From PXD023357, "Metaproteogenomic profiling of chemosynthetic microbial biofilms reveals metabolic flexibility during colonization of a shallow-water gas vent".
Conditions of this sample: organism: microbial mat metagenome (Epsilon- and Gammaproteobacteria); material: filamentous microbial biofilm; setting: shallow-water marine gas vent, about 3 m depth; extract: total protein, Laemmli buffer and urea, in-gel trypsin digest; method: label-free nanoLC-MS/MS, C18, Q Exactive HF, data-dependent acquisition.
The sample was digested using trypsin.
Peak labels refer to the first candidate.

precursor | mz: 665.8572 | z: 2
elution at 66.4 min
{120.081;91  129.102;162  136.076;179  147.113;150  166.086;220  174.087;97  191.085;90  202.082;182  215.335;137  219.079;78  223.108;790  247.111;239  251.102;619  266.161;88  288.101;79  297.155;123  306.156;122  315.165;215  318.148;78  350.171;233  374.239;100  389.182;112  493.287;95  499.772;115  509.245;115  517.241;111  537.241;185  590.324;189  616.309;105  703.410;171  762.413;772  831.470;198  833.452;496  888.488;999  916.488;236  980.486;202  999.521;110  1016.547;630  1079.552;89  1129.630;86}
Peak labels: y5 590.324 | y6 +L 703.410 | y8 +GA 831.470 | y9 +G 888.488 | y10 +Q 1016.547 | y11 +L 1129.630 | b2 +NS 202.082 | b3 +L 315.165 | y10-NH3 999.521 | y10-H2O²⁺ 499.772 | b3-H2O 297.155 | a2 174.087
Leading candidate: NSLQGGALTQVSR
Certainty: confident
Molecular formula: C54H95N19O20 | Calculated monoisotopic mass: 1329.7001 Da | Explained intensity: 34% | Cleavages seen: 6 of 12 | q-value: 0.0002 | Precursor neutral mass: 1329.700 Da | Stretches of unproven order: N1-S2, G6-A7, T9-R13
Another precursor seems to contribute: SYVM[Oxidation]APYQQVK (2+, m/z 665.33): y1 147.113 | b2 251.102 | b3 350.171 | y3 374.239 | y6 762.413 | y7 833.452 | y8 980.486 | y9 1079.552